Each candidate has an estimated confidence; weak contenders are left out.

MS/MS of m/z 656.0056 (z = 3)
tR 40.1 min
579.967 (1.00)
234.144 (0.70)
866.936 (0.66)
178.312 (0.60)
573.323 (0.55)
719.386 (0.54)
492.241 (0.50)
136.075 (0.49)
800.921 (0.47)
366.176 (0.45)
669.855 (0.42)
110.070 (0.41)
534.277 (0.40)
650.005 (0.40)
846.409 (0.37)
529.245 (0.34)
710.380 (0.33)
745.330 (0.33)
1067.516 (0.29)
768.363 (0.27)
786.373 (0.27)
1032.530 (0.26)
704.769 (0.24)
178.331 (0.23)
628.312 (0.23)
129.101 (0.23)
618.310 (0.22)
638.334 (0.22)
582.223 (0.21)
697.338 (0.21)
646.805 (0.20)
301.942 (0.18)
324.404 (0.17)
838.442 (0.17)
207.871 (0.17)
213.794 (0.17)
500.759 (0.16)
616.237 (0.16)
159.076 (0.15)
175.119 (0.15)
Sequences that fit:
1. IDHYVSAITQQHPIESK, near certain
Calculated monoisotopic mass: 1964.9956 Da | Error: -0.3 ppm | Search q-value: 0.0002 | Residues the ladder does not order: S6-A7, P13-E15, S16-K17
Explained peaks:
234.144 → y2 +SK
573.323 → y5 +PIE
710.380 → y6 +H
838.442 → y7 +Q
534.277 → y9^2 +TQ
669.855 → y12^2 +SAI
719.386 → y13^2 +V
800.921 → y14^2 +Y
579.967 → y15^3 +H
618.310 → y16^3 +D
366.176 → b3 +IDH
529.245 → b4 +Y
628.312 → b5 +V
786.373 → b7 +SA
500.759 → b9^2 +IT
697.338 → b12^2 +QQH
866.936 → b15^2 +PIE
129.101 → y1-18
768.363 → b7-18
650.005 → precursor-18^3
159.076 → internal SA
110.070 → immonium H
136.075 → immonium Y

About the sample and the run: The study covers Yarrowia lipolytica and Rhodotorula toruloides. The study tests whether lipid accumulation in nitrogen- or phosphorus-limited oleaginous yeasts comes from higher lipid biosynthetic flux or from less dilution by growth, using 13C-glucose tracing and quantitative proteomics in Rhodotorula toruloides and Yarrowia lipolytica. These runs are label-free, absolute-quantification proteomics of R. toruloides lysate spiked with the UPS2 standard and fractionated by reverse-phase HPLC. Recorded for this sample: strain: IFO0880; material: cells; method: label-free data-dependent acquisition, Orbitrap Fusion Lumos. Enzyme: trypsin. Fragmentation technique: HCD.